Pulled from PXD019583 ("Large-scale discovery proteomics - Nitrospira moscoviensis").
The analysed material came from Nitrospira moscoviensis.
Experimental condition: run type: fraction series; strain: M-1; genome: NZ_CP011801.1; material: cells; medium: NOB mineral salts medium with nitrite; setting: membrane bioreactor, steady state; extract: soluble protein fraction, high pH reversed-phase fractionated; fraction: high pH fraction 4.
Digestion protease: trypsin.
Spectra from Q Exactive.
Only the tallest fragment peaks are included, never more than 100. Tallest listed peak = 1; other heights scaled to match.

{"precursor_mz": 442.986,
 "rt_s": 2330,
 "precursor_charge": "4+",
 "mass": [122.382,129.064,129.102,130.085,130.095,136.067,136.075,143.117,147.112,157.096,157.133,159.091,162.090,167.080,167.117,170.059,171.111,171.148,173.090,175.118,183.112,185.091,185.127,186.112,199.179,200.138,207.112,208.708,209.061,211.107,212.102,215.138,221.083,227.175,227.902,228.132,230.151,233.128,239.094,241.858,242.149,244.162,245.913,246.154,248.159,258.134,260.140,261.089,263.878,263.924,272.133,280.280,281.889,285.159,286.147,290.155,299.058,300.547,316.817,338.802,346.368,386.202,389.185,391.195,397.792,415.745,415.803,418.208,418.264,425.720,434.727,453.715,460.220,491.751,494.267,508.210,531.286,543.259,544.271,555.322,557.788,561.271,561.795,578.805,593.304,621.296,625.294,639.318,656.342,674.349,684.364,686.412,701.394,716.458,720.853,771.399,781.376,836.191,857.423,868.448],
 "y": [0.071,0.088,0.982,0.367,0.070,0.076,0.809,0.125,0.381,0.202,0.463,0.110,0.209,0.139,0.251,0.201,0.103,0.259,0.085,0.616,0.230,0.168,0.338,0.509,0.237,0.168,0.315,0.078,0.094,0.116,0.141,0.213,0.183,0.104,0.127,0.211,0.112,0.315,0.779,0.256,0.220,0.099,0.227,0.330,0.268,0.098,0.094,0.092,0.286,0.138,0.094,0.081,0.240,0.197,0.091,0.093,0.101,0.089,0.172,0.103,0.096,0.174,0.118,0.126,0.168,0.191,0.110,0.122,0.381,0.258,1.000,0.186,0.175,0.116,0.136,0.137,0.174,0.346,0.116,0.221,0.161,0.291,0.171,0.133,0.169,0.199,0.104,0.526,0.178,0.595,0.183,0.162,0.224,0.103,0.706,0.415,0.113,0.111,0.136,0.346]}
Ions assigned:
* 129.102 = y1-H2O
* 130.085 = y1-NH3
* 147.112 = y1
* 230.151 = y2-H2O
* 248.159 = y2
* 260.140 = b2
* 272.133 = b5-H2O²⁺
* 290.155 = y8³⁺
* 386.202 = y7²⁺
* 389.185 = b3
* 418.264 = y4
* 425.720 = y8-H2O²⁺
* 434.727 = y8²⁺
* 460.220 = b4
* 491.751 = y9²⁺
* 508.210 = internal PSEHG
* 543.259 = b5-H2O
* 555.322 = y5
* 561.271 = b5
* 621.296 = internal PSEHGL
* 656.342 = b6-H2O
* 674.349 = b6
* 684.364 = y6
* 771.399 = y7
* 868.448 = y8
Proposed peptide: KMEATLLNPSEHGLTK
Conf.: 0.99
Modifications: none
Share of listed intensity explained: 33%
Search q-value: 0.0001
Observed mass: 1767.915 Da
Residues whose order the peaks leave open: K1-M2, G13-L14